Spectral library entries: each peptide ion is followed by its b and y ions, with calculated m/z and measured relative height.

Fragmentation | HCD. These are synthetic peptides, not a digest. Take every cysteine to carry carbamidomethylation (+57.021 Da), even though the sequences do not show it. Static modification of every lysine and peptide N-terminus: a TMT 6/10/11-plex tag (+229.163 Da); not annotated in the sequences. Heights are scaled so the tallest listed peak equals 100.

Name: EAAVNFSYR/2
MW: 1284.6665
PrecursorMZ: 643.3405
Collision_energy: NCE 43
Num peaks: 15
175.119 82 y1
338.182 12 y2
359.213 41 b1
425.214 10 y3
430.250 46 b2
501.287 100 b3
572.283 10 y4
600.355 55 b4
686.326 6 y5
714.398 65 b5
785.394 7 y6
856.431 9 y7
861.467 12 b6
927.468 27 y8
948.499 7 b7

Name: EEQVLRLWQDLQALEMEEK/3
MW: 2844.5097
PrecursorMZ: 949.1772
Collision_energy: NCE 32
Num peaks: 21
359.213 18 b1
376.276 91 y1
488.255 9 b2
505.318 36 y2
616.314 9 b3
634.361 36 y3
715.382 18 b4
763.912 100 b10^2+
765.401 55 y4
820.454 18 b11^2+
828.466 18 b5
884.483 55 b12^2+
894.444 36 y5
920.002 36 b13^2+
976.544 18 b14^2+
1007.528 27 y6
1041.065 27 b15^2+
1078.565 27 y7
1097.652 18 b7
1319.708 27 y9
1526.816 9 b10

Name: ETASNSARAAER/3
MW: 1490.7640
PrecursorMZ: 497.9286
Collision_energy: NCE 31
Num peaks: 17
175.119 38 y1
337.191 3 y6^2+
359.213 7 b1
375.199 7 y3
380.707 4 y7^2+
446.236 26 y4
460.260 9 b2
516.763 3 y10^2+
523.775 12 b8^2+
531.298 23 b3
567.286 24 y11^2+
594.812 13 b10^2+
618.330 19 b4
659.333 100 b11^2+
732.373 18 b5
819.405 7 b6
890.442 3 b7

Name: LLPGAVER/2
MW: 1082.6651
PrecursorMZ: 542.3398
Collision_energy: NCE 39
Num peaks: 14
175.119 100 y1
304.162 4 y2
314.674 4 y6^2+
343.254 100 b1
403.230 3 y3
456.338 88 b2
474.267 3 y4
531.289 8 y5
610.413 26 b4
628.341 79 y6
681.450 55 b5
741.425 34 y7
780.518 20 b6
909.561 13 b7

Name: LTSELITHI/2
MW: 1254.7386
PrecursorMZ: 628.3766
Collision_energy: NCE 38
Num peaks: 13
269.161 78 y2
343.254 12 b1
370.208 24 y3
444.302 8 b2
483.293 2 y4
531.334 6 b3
562.829 8 b8^2+
596.377 1 y5
660.377 70 b4
773.461 100 b5
886.545 48 b6
913.499 1 y8
987.592 34 b7

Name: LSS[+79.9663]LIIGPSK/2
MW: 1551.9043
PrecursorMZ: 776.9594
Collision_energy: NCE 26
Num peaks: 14
343.254 31 b1
376.276 13 y1
430.286 16 b2
560.361 35 y3
597.285 4 b3
617.382 100 y4
730.466 78 y5
823.453 41 b5
843.550 22 y6
936.537 40 b6
956.634 27 y7
993.558 9 b7
1123.633 4 y8
1210.665 5 y9

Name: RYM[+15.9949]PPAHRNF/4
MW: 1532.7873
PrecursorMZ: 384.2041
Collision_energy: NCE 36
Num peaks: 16
166.086 47 y1
193.639 47 b1^2+
275.171 95 b2^2+
287.148 20 y4^2+
348.689 100 b3^2+
371.193 8 y6^2+
386.271 17 b1
397.215 22 b4^2+
419.720 9 y7^2+
436.230 55 y3
481.260 20 b6^2+
549.335 8 b2
573.289 83 y4
644.326 44 y5
696.370 9 b3
741.379 34 y6

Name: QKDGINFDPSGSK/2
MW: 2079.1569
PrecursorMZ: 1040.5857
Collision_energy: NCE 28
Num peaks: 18
358.229 2 b1
376.276 5 y1
463.308 2 y2
520.329 3 y3
688.882 11 b8^2+
704.414 100 y5
715.487 4 b2
819.441 3 y6
830.514 23 b3
852.951 1 b12^2+
861.975 3 y12^2+
966.509 2 y7
1000.619 3 b5
1080.552 3 y8
1114.662 2 b6
1250.658 11 y10
1261.730 2 b7
1376.757 38 b8

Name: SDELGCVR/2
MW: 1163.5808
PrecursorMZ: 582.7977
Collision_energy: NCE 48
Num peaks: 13
175.119 90 y1
274.187 15 y2
317.202 14 b1
432.229 86 b2
434.218 6 y3
491.239 13 y4
561.272 100 b3
604.324 21 y5
674.356 23 b4
731.377 30 b5
733.366 23 y6
848.393 3 y7
891.408 4 b6

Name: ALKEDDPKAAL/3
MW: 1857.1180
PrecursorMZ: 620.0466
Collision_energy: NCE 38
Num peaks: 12
301.207 8 b1
414.291 4 b2
450.800 6 b4^2+
508.313 35 b5^2+
565.827 100 b6^2+
631.434 2 y4
722.924 2 y9^2+
728.487 43 y5
779.466 2 y10^2+
843.514 7 y6
958.541 1 y7
1130.646 4 b6

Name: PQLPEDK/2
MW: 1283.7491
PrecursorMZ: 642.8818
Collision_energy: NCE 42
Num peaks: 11
359.203 4 y4^2+
376.276 88 y1
455.282 95 b2
491.303 19 y2
568.366 48 b3
620.345 6 y3
717.398 100 y4
794.461 5 b5
830.482 15 y5
909.488 13 b6
958.541 3 y6